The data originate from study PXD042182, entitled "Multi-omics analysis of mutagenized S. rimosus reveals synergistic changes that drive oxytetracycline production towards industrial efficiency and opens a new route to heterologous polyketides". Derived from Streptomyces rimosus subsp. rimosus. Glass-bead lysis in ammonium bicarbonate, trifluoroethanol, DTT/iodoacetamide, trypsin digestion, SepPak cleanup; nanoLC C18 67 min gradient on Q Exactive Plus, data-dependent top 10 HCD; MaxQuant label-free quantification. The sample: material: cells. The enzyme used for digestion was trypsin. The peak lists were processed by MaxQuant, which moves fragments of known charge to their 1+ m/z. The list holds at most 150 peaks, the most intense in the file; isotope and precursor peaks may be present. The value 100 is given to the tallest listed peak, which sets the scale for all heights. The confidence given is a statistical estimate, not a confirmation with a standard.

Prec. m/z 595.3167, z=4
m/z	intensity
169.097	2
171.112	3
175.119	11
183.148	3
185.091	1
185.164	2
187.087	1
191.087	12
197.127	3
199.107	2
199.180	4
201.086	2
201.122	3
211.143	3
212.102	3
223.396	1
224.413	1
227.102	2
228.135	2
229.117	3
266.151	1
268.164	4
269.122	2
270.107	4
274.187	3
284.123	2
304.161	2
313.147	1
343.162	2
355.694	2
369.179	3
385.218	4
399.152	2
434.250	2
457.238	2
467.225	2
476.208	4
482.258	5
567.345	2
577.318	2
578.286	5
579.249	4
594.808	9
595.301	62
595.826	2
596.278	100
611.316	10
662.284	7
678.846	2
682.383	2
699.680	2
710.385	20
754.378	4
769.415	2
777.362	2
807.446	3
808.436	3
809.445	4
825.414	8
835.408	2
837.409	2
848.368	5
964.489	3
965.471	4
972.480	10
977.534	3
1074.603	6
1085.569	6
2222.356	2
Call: RLDPEVVAAADGVIFAHDVEVR
Est. probability: 99%
Chemical formula: C105H168N30O33; Calculated mass: 2377.2390 Da; Bonds covered: 11 of 21; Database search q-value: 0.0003; Protein match: PTS system fructose-specific EIIABC component (fruA, A0ABY3Z528); Location: 237-258; Protein's organism: Streptomyces rimosus
Annotation: 175.119 y1, 274.187 y2, 343.162 internal ADGV, 355.694 b6++, 369.179 y6-NH3++, 385.218 b3, 611.316 b5, 678.846 y12++, 682.383 a6, 710.385 b6, 754.378 y6, 809.445 b7, 825.414 y7, 972.480 y8, 1085.569 y9